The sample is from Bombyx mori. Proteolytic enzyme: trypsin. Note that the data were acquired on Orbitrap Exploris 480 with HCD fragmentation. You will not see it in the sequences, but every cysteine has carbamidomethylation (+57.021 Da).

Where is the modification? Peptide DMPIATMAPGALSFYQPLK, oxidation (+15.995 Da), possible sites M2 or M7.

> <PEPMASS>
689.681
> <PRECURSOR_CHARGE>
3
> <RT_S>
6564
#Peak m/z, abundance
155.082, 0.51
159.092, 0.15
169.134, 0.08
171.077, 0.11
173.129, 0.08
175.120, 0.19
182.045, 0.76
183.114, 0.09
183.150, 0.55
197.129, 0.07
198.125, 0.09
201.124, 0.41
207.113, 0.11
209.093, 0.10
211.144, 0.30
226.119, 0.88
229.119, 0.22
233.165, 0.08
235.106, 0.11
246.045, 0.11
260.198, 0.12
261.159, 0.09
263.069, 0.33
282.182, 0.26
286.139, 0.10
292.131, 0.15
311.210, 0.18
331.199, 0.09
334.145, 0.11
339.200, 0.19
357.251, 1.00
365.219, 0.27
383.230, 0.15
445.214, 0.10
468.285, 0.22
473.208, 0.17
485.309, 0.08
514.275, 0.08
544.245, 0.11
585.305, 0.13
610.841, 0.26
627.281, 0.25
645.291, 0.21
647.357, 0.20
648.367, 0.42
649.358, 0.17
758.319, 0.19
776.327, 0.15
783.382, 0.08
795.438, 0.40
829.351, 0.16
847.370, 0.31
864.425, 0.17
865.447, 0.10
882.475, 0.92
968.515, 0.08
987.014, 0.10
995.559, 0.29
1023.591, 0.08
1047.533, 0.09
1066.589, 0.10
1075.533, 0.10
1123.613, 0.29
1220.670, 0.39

The peptide is DM(+15.99)PIATMAPGALSFYQPLK; the site is M2. Evidence: b2 at 263.069, b4 at 473.208 and b6 at 645.291. Fits M2. Does not fit M7.

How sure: 99%
What each peak is: 357.251 (y3), 882.475 (y7), 226.119 (int QP), 183.150 (int PI-CO), 155.082 (int PG), 648.367 (y5), 201.124 (int LS), 795.438 (y6), 1220.670 (y11), 263.069 (b2), 847.370 (b8), 211.144 (int PI), 995.559 (y8), 1123.613 (y10), 282.182 (int PIA), 610.841 (y11++), 627.281 (b6-H2O), 468.285 (y4-NH3), 645.291 (b6), 758.319 (b7-H2O), 473.208 (b4), 292.131 (int YQ), 383.230 (int PIAT), 776.327 (b7), 585.305 (int PIATMA), 260.198 (y2), 207.113 (int SF-CO), 235.106 (int SF), 544.245 (b5), 445.214 (a4), 1066.589 (y9), 865.447 (y7-NH3), 198.125 (int QP-CO), 183.114 (int LS-H2O), 485.309 (y4), 173.129 (int LS-CO)